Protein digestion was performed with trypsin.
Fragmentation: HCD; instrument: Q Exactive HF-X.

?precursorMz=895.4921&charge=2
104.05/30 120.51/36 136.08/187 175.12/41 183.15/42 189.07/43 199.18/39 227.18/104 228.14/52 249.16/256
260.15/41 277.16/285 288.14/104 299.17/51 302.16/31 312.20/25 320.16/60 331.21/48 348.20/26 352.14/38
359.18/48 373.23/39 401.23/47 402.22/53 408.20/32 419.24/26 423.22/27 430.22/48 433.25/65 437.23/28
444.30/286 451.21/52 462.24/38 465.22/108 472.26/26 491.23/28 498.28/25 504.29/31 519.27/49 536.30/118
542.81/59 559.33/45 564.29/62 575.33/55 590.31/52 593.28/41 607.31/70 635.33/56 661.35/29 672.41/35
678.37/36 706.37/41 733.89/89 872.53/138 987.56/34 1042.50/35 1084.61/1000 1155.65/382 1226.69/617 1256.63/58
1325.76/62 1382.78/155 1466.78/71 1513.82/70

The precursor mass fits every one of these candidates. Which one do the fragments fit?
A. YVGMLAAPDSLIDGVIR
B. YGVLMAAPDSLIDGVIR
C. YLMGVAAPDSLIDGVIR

The answer is C, YLMGVAAPDSLIDGVIR. b and y ions that find a matching peak: 15 for A, 15 for B and 19 for C.

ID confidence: 0.99
Assignments:
m/z 104.05: imm. M
m/z 136.08: imm. Y
m/z 175.12: y1
m/z 189.07: int. MG
m/z 199.18: int. LI-CO
m/z 227.18: int. LI
m/z 228.14: int. GVA
m/z 249.16: a2
m/z 277.16: b2
m/z 288.14: int. MGV
m/z 299.17: int. GVAA
m/z 302.16: int. LMG
m/z 359.18: int. MGVA
m/z 401.23: int. LMGV
m/z 408.20: b3
m/z 437.23: a4
m/z 444.30: y4
m/z 465.22: b4
m/z 536.30: a5
m/z 542.81: y10(2+)
m/z 559.33: y5
m/z 564.29: b5
m/z 635.33: b6
m/z 672.41: y6
m/z 678.37: a7
m/z 706.37: b7
m/z 872.53: y8
m/z 987.56: y9
m/z 1084.61: y10
m/z 1155.65: y11
m/z 1226.69: y12
m/z 1325.76: y13
m/z 1382.78: y14
m/z 1513.82: y15